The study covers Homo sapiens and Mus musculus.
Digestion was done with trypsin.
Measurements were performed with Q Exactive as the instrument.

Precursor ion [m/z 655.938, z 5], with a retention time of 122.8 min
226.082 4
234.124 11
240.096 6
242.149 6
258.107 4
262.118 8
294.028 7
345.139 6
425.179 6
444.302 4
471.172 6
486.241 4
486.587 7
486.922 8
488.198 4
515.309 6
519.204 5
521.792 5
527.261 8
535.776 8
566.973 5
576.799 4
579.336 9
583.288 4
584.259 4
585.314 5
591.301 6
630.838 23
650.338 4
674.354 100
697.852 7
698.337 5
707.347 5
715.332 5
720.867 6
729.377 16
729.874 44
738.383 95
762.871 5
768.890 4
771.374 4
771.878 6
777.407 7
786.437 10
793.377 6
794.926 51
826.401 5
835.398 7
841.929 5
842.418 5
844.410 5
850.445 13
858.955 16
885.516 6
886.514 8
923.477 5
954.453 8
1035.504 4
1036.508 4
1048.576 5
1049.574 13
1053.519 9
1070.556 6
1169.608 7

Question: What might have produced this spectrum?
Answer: QTEELNKQVVSSSEQLQSCQTEIIELRR
Est. probability: 0.99

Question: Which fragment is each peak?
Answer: 240.096 = int EQ-H2O; 242.149 = int QL; 258.107 = int EQ; 345.139 = int SEQ; 444.302 = y(3); 471.172 = b(4)-NH3; 486.241 = b(8)++; 488.198 = b(4); 515.309 = y(8)++; 527.261 = b(9)-NH3++; 535.776 = b(9)++; 576.799 = b(10)-NH3++; 579.336 = y(9)++; 584.259 = b(5)-NH3; 585.314 = b(10)++; 630.838 = y(10)++; 674.354 = y(11)++; 707.347 = b(13)-NH3++; 715.332 = b(6); 729.377 = y(12)-H2O++; 729.874 = y(12)-NH3++; 738.383 = y(12)++; 771.374 = b(14)-H2O++; 771.878 = b(14)-H2O++ M+1; 794.926 = y(13)++; 826.401 = b(7)-NH3; 835.398 = b(15)-H2O++; 844.410 = b(15)++; 850.445 = y(14)-NH3++; 858.955 = y(14)++; 923.477 = y(15)++; 954.453 = b(8)-NH3; 1053.519 = b(9)-NH3; 1070.556 = b(9); 1169.608 = b(10)

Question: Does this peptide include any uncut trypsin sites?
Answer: 2 found, after K7 and R27.

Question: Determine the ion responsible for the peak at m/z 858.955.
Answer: What appears at m/z 858.955 is y(14)++, namely the last 14 residues (QLQSCQTEIIELRR), charge 2+.